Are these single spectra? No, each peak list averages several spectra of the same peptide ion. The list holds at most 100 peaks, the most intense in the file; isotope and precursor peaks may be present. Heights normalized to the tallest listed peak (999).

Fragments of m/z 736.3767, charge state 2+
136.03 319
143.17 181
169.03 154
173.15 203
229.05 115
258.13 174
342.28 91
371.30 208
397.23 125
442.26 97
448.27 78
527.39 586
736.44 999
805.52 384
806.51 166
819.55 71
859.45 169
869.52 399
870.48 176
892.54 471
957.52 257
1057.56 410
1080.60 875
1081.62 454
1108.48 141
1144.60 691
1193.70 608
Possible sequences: {"TILSTSYDGVIM(+15.99)R": "probable, 90%"}
Mods: oxidation on M12
Molecular formula: C63H106N16O22S
Cleavages seen: 3 of 12
Fragment matches: y10 = 1144.60; y9 = 1057.56; y7 = 869.52; Y immonium = 136.03; y7+i = 870.48; b4-H2O = 397.23

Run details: Source organism: Zea mays. Method used for fragmentation: HCD. MS2 resolution: low (0.5 m/z tolerance).